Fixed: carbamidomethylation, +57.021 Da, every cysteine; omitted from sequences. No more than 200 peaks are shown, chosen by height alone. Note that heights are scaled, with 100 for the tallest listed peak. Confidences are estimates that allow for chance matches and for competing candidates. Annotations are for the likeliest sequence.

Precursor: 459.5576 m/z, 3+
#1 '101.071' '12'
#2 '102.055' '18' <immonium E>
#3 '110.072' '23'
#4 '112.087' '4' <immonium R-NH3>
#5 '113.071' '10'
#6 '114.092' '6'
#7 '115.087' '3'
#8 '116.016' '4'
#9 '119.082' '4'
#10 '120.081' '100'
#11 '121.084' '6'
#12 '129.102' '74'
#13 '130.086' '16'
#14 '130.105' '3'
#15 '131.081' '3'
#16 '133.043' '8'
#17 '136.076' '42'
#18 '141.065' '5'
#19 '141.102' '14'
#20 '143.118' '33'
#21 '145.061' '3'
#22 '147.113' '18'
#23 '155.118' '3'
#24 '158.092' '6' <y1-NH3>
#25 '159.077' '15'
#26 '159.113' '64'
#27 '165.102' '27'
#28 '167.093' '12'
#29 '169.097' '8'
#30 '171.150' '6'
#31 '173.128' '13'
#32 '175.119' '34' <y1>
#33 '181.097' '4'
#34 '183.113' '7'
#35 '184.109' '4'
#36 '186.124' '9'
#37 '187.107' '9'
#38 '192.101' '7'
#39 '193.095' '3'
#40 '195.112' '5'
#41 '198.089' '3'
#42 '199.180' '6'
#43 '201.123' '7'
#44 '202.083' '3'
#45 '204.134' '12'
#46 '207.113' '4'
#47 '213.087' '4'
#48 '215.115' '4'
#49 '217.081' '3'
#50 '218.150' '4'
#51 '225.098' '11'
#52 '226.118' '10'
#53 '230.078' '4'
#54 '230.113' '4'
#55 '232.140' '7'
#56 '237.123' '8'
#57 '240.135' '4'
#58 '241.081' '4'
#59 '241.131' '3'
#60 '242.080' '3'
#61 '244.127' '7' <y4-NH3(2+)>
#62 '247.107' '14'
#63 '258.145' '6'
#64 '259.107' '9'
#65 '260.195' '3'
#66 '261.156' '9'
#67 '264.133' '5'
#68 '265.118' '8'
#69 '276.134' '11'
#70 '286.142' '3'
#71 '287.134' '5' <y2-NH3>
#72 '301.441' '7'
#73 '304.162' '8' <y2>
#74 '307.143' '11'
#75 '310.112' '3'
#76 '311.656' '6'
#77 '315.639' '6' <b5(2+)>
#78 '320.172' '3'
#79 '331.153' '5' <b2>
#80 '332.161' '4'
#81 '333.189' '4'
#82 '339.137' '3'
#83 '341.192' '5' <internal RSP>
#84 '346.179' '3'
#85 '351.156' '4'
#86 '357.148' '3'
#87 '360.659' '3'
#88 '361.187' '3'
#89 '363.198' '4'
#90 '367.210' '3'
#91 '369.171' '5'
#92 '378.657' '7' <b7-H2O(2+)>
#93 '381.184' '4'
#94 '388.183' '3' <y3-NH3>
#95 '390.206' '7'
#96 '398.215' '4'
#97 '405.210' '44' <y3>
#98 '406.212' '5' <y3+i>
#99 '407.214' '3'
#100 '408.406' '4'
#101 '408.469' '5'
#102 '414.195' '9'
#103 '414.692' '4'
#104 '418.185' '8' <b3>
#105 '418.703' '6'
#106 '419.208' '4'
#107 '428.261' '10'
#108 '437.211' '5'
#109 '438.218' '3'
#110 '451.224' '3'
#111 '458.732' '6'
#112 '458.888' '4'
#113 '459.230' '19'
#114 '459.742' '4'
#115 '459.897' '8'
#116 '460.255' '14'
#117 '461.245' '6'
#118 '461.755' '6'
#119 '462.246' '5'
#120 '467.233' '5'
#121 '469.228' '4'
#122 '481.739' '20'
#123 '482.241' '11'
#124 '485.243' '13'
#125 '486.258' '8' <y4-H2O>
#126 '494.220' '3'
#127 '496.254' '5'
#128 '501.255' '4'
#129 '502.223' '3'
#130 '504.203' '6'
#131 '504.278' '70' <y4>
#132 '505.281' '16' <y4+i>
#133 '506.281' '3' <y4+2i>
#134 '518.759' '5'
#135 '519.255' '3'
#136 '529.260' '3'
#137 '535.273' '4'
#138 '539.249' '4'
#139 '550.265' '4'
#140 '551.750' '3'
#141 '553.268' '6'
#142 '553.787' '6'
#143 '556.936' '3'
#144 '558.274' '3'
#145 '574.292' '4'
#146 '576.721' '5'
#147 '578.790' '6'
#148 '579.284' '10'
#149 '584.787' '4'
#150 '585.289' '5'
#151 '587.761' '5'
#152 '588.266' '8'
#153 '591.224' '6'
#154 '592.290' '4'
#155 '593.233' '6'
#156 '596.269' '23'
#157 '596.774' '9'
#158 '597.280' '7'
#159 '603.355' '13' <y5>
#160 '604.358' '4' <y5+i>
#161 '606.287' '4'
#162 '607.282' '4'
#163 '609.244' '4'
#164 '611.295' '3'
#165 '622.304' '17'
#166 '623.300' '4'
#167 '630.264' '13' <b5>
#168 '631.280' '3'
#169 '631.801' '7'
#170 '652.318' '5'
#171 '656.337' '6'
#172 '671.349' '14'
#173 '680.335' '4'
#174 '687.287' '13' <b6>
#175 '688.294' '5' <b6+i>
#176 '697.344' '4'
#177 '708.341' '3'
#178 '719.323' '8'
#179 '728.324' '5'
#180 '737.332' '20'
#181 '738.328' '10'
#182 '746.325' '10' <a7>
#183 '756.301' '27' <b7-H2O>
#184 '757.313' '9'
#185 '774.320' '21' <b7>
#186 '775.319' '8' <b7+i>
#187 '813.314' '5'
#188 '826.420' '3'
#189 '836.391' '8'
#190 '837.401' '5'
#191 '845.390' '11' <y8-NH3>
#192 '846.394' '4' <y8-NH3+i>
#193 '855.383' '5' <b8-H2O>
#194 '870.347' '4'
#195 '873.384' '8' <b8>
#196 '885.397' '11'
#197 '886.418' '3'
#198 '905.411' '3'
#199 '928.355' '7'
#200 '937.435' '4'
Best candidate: [+43.0058]-MRSPDGSVVTER
Confidence in the match: more likely than not
Not ruled out: none
Measured neutral mass: 1375.651 Da

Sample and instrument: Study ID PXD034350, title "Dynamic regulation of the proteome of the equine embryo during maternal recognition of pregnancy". Sample source (organism): Equus caballus. Recorded for this sample: material: embryo (conceptus). Cleaved with trypsin. Data were collected with HCD fragmentation on Q Exactive HF.